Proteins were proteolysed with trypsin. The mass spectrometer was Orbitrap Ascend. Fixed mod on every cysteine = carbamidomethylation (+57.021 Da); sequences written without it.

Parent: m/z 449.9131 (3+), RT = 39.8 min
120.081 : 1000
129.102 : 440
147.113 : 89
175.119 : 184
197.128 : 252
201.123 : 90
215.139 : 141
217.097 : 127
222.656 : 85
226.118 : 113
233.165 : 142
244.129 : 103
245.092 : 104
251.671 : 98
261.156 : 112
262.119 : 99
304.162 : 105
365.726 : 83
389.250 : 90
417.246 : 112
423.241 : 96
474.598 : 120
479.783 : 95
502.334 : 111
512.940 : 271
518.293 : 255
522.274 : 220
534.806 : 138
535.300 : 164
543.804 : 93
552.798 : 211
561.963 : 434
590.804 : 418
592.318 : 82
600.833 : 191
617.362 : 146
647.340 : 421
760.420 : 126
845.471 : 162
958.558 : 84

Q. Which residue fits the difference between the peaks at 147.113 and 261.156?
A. The spacing of 114.043 matches asparagine (N), whose residue mass is 114.043.

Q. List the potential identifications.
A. FNQLDLDLKNK
Chance of being right: 99%

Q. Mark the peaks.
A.
120.081 imm F
129.102 y1-18
147.113 y1
244.129 y2-17
245.092 b2-17
251.671 y4(2+)
261.156 y2
262.119 b2
365.726 y6(2+)
389.250 y3
423.241 y7(2+)
479.783 y8(2+)
502.334 y4
534.806 y9-18(2+)
535.300 y9-17(2+)
600.833 y10(2+)
617.362 y5
845.471 y7
958.558 y8

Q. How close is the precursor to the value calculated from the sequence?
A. theoretical_mz=449.9137; error=-1.4 ppm.